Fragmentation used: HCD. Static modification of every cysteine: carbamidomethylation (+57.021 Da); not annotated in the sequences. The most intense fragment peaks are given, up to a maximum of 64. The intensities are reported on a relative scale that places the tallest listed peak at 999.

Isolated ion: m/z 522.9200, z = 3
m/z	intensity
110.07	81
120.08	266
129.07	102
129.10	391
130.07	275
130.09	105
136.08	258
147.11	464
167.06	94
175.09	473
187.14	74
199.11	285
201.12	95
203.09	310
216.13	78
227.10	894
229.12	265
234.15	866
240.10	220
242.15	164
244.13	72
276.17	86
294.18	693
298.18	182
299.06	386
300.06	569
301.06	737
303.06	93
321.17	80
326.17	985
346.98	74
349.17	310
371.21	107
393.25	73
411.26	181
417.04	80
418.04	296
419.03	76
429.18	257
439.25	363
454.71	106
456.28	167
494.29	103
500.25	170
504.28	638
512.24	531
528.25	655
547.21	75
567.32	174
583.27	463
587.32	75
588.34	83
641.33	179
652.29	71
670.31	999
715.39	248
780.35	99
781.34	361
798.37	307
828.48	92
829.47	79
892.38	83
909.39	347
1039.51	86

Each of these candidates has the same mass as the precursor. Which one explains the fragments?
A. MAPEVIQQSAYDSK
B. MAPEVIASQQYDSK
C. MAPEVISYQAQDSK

A: MAPEVIQQSAYDSK. In terms of matched b and y ions, the counts are 13 for A, 10 for B and 9 for C.

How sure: confident
Assigned peaks: 129.10: y1-H2O+, 130.09: y1-NH3+, 136.08: imm Y, 147.11: y1+, 175.09: y3++, 199.11: int PE-CO, 201.12: int EV-CO, 203.09: b2+, 216.13: y2-H2O+, 227.10: int PE, 229.12: int EV, 234.15: y2+, 242.15: int IQ, 326.17: int PEV, 349.17: y3+, 429.18: b4+, 439.25: int PEVI, 454.71: y8-H2O++, 500.25: a5+, 512.24: y4+, 528.25: b5+, 567.32: int PEVIQ, 583.27: y5+, 641.33: b6+, 652.29: y6-H2O+, 670.31: y6+, 780.35: y7-H2O+, 781.34: y7-NH3+, 798.37: y7+, 909.39: y8-NH3+, 1039.51: y9+